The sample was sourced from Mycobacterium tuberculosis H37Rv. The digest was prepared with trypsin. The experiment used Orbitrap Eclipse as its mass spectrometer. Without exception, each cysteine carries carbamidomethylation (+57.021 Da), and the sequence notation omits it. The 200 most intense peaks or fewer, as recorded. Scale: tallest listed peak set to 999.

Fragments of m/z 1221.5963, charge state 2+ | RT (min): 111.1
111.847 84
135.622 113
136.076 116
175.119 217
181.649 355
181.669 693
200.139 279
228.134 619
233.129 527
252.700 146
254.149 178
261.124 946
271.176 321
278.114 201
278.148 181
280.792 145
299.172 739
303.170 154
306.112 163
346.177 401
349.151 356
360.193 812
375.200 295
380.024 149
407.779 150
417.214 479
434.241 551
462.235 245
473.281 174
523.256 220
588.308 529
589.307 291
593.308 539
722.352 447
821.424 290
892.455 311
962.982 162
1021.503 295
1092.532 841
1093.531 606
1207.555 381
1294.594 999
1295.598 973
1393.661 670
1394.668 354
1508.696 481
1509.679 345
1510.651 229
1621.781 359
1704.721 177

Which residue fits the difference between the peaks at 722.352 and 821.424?
The residue mass of valine (V) is 99.068, which matches the gap of 99.072.

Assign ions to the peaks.
y1 +R = 175.119, y3 +AE = 375.200, y5 +AF = 593.308, y8 +AVE = 892.455, y9 +E = 1021.503, y10 +A = 1092.532, y11 +D = 1207.555, y12 +S = 1294.594, y13 +V = 1393.661, y14 +D = 1508.696, b3 +GGI = 228.134, b4 +A = 299.172, b5 +Y = 462.235, b7 +PY = 722.352, b8 +V = 821.424, b16 = 1621.781, a3 = 200.139, a4 = 271.176, a5 = 434.241, internal YP-28 = 233.129, internal YP = 261.124, internal PYV = 360.193, internal YPYV = 523.256, internal PYVLD = 588.308, immonium Y = 136.076, internal PYVLD isotope = 589.307, y10 isotope = 1093.531, y12 isotope = 1295.598, y13 isotope = 1394.668

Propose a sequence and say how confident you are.
GGIAYPYVLDVSDAEAVEAFAER
Confidence: 99%
Competing matches: none

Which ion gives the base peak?
The signal at m/z 1294.594 is annotated y12: the last 12 residues (SDAEAVEAFAER), charge 1+.

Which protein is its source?
Probable oxidoreductase EphD (ephD, P9WGS3), residues 372 to 394.

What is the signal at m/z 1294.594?
Identity of m/z 1294.594: y12 - the last 12 residues (SDAEAVEAFAER), charge 1+.